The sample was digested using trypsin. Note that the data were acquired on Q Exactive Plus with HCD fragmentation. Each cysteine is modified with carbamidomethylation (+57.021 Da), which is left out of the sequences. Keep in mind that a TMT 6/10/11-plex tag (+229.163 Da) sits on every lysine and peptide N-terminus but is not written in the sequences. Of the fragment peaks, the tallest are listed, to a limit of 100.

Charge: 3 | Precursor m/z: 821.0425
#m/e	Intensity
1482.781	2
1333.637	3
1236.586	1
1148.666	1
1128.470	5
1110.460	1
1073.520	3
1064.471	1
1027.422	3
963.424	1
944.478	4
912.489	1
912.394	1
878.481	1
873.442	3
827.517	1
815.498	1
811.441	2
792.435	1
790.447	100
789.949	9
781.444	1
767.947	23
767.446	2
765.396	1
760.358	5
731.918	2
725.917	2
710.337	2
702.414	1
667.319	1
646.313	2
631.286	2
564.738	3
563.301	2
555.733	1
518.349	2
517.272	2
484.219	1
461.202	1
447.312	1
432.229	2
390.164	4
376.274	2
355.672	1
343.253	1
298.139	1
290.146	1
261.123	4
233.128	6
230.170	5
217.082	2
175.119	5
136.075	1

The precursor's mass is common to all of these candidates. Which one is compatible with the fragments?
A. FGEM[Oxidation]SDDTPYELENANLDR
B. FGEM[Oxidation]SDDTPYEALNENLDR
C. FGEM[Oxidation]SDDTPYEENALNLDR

The answer is B, FGEM[Oxidation]SDDTPYEALNENLDR.

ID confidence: 0.99
Annotation: 136.08 [immonium Y], 175.12 [y1], 230.17 [cleaved tag], 290.15 [y2], 517.27 [y4], 563.30 [b3], 646.31 [y5], 667.32 [y11++], 710.34 [b4], 760.36 [y6], 873.44 [y7], 912.39 [b6], 944.48 [y8], 963.42 [b7-CH4SO], 1027.42 [b7], 1064.47 [b8-CH4SO], 1073.52 [y9], 1110.46 [b8-H2O], 1128.47 [b8], 1236.59 [y10], 1333.64 [y11]